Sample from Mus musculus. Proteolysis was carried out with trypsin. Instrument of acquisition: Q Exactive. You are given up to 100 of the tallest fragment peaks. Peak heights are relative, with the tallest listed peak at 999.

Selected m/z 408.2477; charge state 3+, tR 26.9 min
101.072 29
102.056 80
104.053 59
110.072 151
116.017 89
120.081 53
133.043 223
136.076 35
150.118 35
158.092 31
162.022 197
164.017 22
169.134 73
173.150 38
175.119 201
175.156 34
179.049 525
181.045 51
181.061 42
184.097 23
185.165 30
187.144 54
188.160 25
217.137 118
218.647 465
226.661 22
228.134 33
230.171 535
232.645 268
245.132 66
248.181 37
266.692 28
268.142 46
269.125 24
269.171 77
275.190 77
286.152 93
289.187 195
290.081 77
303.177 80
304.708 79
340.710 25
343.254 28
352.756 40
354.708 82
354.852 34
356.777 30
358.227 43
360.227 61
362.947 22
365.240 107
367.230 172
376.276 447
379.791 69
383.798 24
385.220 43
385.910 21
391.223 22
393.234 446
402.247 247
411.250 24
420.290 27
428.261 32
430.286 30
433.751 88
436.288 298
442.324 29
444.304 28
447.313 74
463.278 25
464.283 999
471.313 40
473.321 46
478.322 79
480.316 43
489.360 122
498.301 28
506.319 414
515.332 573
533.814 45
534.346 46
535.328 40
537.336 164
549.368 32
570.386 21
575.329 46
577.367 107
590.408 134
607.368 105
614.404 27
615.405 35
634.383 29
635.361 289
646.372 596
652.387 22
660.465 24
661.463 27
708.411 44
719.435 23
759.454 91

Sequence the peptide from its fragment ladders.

The precursor ion at m/z 408.2477 carries charge 3+, so its neutral mass is 1221.721 Da.

From a start of water plus a proton (19.018), the y ions read from the C-terminal end:
y1 175.119: +156.101 = R
y2 303.177: +128.058 = Q
y3 402.247: +99.070 = V
y4 515.332: +113.085 = L/I
y5 646.372: +131.040 = M
y6 759.454: +113.082 = L/I
What is left from the last y ion to MH+: 463.27 = a gap that could be A + Y, or F + S, or H + P, after taking off the terminal +229.16

The b series is read from the N-terminus and starts from a proton (1.007):
b2 464.283: +463.276 = a gap that could be A + Y, or F + S, or H + P, after taking off the terminal +229.16
b3 577.367: +113.084 = L/I
b4 708.411: +131.044 = M

Together the steps give <gap 463.276>LMLVQR, with each open stretch written as its mass. I and L are not distinguished.

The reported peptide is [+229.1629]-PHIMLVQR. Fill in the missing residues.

Gap 463.276 -> [+229.1629]-PH (463.275)
Calculated mass 1221.722 Da; observed 1221.721 Da.

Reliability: near certain
Ions assigned: immonium Q 101.072 | immonium M 104.053 | immonium H 110.072 | y1-NH3 158.092 | y1 175.119 | whole tag 230.171 | b2^2 232.645 | y2-NH3 286.152 | b3^2 289.187 | y2 303.177 | b4^2 354.708 | y3-NH3 385.220 | y3 402.247 | b5^2 411.250 | a2 436.288 | b2 464.283 | y4-NH3 498.301 | y4 515.332 | a3 549.368 | b3 577.367 | y5 646.372 | b4 708.411 | y6 759.454